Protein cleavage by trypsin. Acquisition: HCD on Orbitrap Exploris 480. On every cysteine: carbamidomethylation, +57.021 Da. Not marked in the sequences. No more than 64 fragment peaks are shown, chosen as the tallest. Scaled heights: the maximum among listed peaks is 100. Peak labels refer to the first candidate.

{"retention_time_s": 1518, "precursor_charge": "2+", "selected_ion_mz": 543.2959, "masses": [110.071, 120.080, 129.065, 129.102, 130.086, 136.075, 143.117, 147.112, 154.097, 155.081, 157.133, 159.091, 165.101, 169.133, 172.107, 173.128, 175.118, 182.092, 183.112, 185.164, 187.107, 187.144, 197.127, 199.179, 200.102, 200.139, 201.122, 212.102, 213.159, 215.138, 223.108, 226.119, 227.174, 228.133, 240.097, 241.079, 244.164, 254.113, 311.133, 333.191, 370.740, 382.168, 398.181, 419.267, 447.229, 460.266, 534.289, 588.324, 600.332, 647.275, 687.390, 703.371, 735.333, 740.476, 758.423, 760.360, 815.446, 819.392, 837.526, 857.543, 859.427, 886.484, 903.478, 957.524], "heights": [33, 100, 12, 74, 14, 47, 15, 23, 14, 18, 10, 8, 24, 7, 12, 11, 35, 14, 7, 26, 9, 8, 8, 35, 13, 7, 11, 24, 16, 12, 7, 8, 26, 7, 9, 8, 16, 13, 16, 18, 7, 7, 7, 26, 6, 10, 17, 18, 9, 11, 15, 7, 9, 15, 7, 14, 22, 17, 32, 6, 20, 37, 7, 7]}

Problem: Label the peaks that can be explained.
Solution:
- y1 +R, 175.118
- y3 +WV, 460.266
- y4 +Q, 588.324
- y5 +V, 687.390
- y6 +A, 758.423
- y7 +G, 815.446
- y8 +A, 886.484
- y9 +A, 957.524
- b2 +QA, 200.102
- b2-H2O, 182.092
- b3-NH3, 254.113
- b4-NH3, 311.133
- b5-NH3, 382.168
- a2, 172.107
- precursor-H2O^2, 534.289
- internal GAV, 228.133
- immonium W, 159.091

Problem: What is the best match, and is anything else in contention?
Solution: QAAGAVQWVR
Assignment confidence: 0.99
Not ruled out: none

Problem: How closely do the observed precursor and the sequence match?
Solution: The m/z should be 543.2962 in theory, so the error is -0.5 ppm.

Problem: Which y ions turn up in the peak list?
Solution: y1, y3, y4, y5, y6, y7, y8 and y9.